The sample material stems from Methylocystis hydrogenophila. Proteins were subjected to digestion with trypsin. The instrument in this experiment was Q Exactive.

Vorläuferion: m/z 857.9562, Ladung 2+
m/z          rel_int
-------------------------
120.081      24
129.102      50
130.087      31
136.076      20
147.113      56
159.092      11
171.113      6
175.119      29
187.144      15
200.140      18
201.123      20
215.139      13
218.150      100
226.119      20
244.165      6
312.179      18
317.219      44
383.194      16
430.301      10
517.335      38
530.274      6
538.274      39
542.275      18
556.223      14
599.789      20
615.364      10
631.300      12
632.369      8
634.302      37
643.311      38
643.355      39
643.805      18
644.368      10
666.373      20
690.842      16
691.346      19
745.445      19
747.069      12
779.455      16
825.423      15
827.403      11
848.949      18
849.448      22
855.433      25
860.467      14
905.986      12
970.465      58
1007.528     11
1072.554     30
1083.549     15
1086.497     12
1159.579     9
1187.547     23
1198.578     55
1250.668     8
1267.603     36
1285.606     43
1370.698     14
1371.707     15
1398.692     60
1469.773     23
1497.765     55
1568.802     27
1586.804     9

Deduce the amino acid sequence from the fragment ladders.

A neutral mass of 1713.898 Da follows from the precursor at m/z 857.9562 with charge 2+.

y series, C-terminal residue first, counted from water plus a proton (19.018):
y1 147.113: +128.095 = K
y2 218.150: +71.037 = A
y3 317.219: +99.069 = V
y4 430.301: +113.082 = L/I
y5 517.335: +87.034 = S
y6 632.369: +115.034 = D
y7 745.445: +113.076 = L/I
y8 860.467: +115.022 = D
y10 1072.554: +212.087 = possibly D + P (order not shown)
Intact peptide (MH+) less the final y ion: 642.35 = a gap, left open

With a proton (1.007) as the starting point, the b ladder from the N-terminus reads:
b ion 530.274: +529.267 = a gap, left open
b ion 643.355: +113.081 = L/I
b ion 855.433: +212.078 = possibly D + P (order not shown)
b ion 970.465: +115.032 = D
b ion 1083.549: +113.084 = L/I
b ion 1198.578: +115.029 = D
b ion 1285.606: +87.028 = S
b ion 1398.692: +113.086 = L/I
b ion 1497.765: +99.073 = V
b ion 1568.802: +71.037 = A
Going from the last b ion to the whole peptide (MH+ minus water): 128.09 = K

Partial sequence: [529.267]L[212.078]DLDSLVAK. Each L may be isoleucine.

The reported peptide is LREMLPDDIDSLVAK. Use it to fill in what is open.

LREM accounts for the 529.267 gap (calc. 529.268).
PD accounts for the 212.078 gap (calc. 212.080).
The peptide's calculated mass is 1713.897 Da.

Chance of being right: 99%
Identified fragments: 129.102 = y1-H2O | 130.087 = y1-NH3 | 147.113 = y1 | 171.113 = internal VA | 200.140 = y2-H2O | 201.123 = y2-NH3 | 218.150 = y2 | 317.219 = y3 | 430.301 = y4 | 517.335 = y5 | 530.274 = b4 | 542.275 = b9++ | 556.223 = internal PDDID | 599.789 = b10++ | 615.364 = a5 | 632.369 = y6 | 634.302 = b11-H2O++ | 643.311 = b11++ | 643.355 = b5 | 690.842 = b12-H2O++ | 691.346 = b12-NH3++ | 745.445 = y7 | 848.949 = prec-H2O++ | 849.448 = prec-NH3++ | 855.433 = b7 | 860.467 = y8 | 970.465 = b8 | 1072.554 = y10 | 1083.549 = b9 | 1198.578 = b10 | 1267.603 = b11-H2O | 1285.606 = b11 | 1370.698 = a12 | 1371.707 = a12 M+1 | 1398.692 = b12 | 1469.773 = a13 | 1497.765 = b13 | 1568.802 = b14